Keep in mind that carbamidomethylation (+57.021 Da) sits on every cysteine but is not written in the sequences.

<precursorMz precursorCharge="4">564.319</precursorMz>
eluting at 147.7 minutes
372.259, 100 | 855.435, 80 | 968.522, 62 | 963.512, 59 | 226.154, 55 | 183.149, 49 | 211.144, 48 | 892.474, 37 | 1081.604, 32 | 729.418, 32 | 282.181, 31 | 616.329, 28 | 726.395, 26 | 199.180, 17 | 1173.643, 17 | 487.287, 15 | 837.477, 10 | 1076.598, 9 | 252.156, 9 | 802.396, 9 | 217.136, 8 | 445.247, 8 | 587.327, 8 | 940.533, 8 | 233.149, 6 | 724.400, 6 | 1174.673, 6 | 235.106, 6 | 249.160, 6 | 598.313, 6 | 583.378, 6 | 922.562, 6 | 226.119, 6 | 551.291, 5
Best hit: MLRPLN(deam)ELLPLAYIEDPKK
Confidence: fairly confident, 95%
Monoisotopic mass: 2253.2443 Da | Cleavages seen: 11 of 18 | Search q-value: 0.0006 | Measured neutral mass: 2253.247 Da
Ion assignments: 372.26 y3 | 855.44 b7 | 968.52 b8 | 963.51 y8 | 226.15 internal PK | 183.15 internal PL-CO | 211.14 internal PL | 892.47 y7 | 1081.60 b9 | 729.42 y6 | 282.18 internal PLA | 616.33 y5 | 726.40 b6 | 1173.64 y10 | 487.29 y4 | 1076.60 y9 | 217.14 a2 | 445.25 internal PLAY | 587.33 y10++ | 235.11 internal AY | 598.31 y5-H2O

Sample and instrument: Protease used: trypsin. Mass spectrometer used: Q Exactive Plus.